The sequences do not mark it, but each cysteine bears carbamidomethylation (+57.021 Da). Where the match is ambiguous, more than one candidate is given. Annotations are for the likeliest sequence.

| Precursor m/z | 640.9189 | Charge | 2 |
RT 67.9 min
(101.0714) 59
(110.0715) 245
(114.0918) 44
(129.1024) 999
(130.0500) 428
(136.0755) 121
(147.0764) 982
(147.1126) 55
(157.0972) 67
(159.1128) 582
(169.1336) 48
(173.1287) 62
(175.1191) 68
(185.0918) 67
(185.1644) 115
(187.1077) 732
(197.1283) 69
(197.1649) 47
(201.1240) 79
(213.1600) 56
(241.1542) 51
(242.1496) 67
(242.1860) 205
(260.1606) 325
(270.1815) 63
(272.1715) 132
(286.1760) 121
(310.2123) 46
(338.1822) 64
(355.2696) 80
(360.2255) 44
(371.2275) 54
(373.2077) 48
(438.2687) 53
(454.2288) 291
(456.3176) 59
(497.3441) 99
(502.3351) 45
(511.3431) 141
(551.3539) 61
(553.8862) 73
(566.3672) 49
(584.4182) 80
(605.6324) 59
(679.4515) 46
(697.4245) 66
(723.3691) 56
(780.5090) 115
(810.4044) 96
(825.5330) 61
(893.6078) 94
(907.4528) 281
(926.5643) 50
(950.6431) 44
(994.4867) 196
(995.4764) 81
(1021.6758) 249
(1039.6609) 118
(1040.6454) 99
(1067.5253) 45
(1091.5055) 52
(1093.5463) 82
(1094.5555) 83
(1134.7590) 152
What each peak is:
Imm-Q 101.0714
y1-NH3 130.0500
y1 147.0764
y2-H2O 242.1496
b2 242.1860
y2 260.1606
internal VIG 270.1815
internal PVI 310.2123
b3 355.2696
internal PVIGA 438.2687
b4 456.3176
b10-H2O²⁺ 502.3351
b10²⁺ 511.3431
internal PVIGAI 551.3539
b5 584.4182
y7 697.4245
b8 893.6078
y9 926.5643
b9 950.6431
b10 1021.6758
y10 1039.6609
b11 1134.7590
Likeliest peptide: LKLTKPVIGAIQ, probability 0.98
Modifications: none
Calculated mass: 1279.8228 Da
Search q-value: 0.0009
Taxon: Nematostella vectensis
Measured neutral mass: 1279.823 Da

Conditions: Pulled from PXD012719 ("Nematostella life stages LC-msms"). Source species: Nematostella vectensis. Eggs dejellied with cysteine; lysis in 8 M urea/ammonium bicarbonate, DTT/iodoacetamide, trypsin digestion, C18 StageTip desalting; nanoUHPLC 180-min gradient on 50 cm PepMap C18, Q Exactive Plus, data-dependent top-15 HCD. Cleaved with trypsin. Which fragmentation method? HCD.